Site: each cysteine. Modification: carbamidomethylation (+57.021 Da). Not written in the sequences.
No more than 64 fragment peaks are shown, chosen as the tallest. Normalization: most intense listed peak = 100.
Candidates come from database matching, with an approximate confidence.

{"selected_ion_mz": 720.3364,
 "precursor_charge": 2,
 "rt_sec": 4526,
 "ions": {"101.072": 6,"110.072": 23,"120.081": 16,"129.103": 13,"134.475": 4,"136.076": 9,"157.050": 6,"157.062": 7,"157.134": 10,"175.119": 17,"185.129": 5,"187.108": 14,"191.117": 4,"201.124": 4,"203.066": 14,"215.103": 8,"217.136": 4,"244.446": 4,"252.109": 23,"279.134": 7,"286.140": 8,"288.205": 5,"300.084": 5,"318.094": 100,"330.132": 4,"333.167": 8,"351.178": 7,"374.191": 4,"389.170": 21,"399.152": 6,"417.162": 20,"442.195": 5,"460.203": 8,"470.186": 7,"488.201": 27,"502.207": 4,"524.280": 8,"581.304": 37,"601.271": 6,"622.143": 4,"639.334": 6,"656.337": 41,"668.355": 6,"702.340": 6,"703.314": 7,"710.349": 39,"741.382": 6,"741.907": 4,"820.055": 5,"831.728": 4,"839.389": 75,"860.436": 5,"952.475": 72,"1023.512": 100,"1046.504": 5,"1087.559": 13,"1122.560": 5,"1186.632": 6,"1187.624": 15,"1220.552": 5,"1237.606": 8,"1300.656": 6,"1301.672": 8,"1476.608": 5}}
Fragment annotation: y9 1023.512; b3 318.094; y7 839.389; y8 952.475; y6 710.349; y5 581.304; b5 488.201; a4 389.170; b4 417.162; y1 175.119; b2 203.066; internal DV-CO 187.108; internal AL-CO 157.134; Imm-Y 136.076; internal DV 215.103; internal DVA 286.140; y11 1237.606; a5 460.203; y4 524.280; b5-H2O 470.186; b4-H2O 399.152; b3-H2O 300.084; internal AL 185.129; internal DDV 330.132
Match: SDDVALEEGSYVR, 0.99
Modified residues: none; Molecular formula: C60H94N16O25; Calculated monoisotopic mass: 1438.6576 Da; Share of listed intensity explained: 66%; Protein match: Transcription elongation factor SPT5 (SPT5, P27692); Residues the ladder does not order: S1-D2, S10-V12

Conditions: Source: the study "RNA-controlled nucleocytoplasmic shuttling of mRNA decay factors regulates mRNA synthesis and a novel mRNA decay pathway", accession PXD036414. Sample source (organism): Saccharomyces cerevisiae. The study asks how nucleocytoplasmic shuttling of the yeast mRNA decay factor Xrn1, imported by the karyopherin Kap120 through two nuclear localization sequences, controls mRNA synthesis and decay. Proteomics runs profile the interactome of FLAG-tagged Xrn1 purified from yeast. The sample: treatment: anti-FLAG pull-down (bait Xrn1-FLAG); extract: SDS-PAGE in-gel tryptic digest. The peptides come from proteins digested with trypsin. Data were collected with HCD fragmentation on Q Exactive.